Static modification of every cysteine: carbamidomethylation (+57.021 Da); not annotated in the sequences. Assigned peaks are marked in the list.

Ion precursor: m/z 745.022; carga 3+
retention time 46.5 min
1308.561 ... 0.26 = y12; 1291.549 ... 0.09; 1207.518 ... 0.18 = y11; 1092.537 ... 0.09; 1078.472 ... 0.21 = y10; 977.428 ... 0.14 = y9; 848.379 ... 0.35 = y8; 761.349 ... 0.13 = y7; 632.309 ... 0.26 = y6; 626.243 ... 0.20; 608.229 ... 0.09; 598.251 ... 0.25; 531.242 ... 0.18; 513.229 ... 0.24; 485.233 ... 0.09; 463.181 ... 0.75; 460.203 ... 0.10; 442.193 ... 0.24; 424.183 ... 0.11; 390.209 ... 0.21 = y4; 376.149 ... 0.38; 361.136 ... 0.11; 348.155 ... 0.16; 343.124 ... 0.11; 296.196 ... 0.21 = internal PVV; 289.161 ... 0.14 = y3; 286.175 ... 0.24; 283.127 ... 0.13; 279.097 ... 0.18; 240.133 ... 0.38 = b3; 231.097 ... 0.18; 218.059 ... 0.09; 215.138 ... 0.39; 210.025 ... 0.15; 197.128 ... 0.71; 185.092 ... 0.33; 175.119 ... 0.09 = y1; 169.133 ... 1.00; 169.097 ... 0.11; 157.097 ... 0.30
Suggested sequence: AAPVVTEEKTETESENQTGGR, 0.99
Calculated mass: 2232.0506 Da; Backbone bonds with an ion: 11 of 20; Protein match: Delta(14)-sterol reductase LBR (lbr, A0A8M9PP65); Protein positions: 150-170; Stretches of unproven order: A1-P3, V4-K9, N16-Q17

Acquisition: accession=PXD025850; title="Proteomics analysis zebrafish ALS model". The origin of the sample is Danio rerio. Conditions of this sample: material: whole larvae; time: 6 days post fertilization. The protein sample was treated with trypsin for digestion. Recorded on Q Exactive.